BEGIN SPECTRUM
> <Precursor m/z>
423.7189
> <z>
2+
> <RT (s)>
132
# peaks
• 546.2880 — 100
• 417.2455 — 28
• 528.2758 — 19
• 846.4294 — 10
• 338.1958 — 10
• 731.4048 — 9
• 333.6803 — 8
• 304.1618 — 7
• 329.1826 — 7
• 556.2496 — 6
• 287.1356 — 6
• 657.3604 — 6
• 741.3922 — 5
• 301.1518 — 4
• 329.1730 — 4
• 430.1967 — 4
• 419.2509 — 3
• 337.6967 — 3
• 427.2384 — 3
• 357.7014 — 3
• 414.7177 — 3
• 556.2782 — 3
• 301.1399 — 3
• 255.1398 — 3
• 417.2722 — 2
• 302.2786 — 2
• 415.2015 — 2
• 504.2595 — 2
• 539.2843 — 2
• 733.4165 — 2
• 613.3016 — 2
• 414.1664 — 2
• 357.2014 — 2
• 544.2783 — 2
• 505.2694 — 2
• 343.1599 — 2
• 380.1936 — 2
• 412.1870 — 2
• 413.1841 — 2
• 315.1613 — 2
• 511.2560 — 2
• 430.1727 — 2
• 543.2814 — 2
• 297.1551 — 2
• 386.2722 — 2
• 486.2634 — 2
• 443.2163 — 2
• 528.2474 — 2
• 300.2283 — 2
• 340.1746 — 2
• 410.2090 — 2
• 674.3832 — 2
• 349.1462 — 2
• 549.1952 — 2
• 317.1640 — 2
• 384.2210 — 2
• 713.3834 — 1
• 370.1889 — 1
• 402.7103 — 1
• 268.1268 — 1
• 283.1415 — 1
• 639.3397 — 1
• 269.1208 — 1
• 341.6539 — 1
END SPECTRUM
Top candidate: DGKEIER, probability 0.99
Calculated mass: 845.4243 Da
Matched intensity: 65%
Backbone bonds with an ion: 5 of 6
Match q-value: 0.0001
Neutral mass: 845.423 Da
Order taken from the database: E6-R7
Fragment assignments:
283.14  b_3-H2O
287.14  y_2-NH3
301.15  b_3
304.16  y_2
329.18  y_5-NH3²⁺
337.70  y_5²⁺
357.20  y_6-H2O²⁺
412.19  b_4-H2O
414.72  parent-H2O²⁺
417.25  y_3
430.20  b_4
528.28  y_4-H2O
543.28  b_5
546.29  y_4
657.36  y_5-NH3
674.38  y_5
731.40  y_6
846.43  parent

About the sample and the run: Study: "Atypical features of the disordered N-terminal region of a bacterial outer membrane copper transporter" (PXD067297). Taxon: Caulobacter vibrioides NA1000. Recorded for this sample: strain: NA1000; medium: PYE. Proteins were digested with trypsin. MS instrument: timsTOF Pro.